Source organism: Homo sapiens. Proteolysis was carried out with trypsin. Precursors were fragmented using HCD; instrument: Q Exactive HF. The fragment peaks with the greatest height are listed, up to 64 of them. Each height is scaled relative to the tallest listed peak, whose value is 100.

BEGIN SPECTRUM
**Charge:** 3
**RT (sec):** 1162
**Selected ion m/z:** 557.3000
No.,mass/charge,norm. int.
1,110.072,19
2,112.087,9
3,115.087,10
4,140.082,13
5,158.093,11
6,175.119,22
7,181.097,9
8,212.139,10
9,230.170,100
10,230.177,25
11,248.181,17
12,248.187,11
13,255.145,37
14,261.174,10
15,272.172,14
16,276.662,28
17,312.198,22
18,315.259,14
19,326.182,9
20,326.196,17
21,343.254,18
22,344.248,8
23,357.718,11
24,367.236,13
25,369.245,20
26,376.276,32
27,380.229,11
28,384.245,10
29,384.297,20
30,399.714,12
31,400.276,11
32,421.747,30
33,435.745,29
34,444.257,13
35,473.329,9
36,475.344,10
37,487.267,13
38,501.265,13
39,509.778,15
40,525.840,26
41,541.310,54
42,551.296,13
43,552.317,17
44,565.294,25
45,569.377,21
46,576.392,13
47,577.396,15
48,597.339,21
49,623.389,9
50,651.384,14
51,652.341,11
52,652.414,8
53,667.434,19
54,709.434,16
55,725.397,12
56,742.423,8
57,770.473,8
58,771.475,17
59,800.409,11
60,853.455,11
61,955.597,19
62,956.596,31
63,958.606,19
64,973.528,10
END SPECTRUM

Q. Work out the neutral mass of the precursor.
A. 1668.878 Da, the result of (m/z minus 1.00728) times 3.

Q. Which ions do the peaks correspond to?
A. 175.119 y1+; 272.172 y2+; 444.257 y4+; 541.310 y5+; 800.409 y7+; 742.423 b4+; 435.745 b5++; 501.265 b6++; 565.294 b7++; 158.093 y1-NH3+; 255.145 y2-NH3+; 326.182 y3-NH3+; 652.341 y6-NH3+; 597.339 b3-NH3+; 725.397 b4-NH3+; 853.455 b5-NH3+; 551.296 precursor-H2O+++; 112.087 R-NH3 immonium; 230.170 intact tag

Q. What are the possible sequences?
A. (tmt)-RPMQQMQPTAPR
Probability correct: 0.99
Other contenders: none in contention

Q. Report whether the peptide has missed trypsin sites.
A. No.

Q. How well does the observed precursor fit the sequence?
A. Taking 557.2991 as the calculated m/z, the error equals +1.6 ppm.

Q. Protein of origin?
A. RNA-binding protein 33 (RBM33, Q96EV2), residues 693 to 704.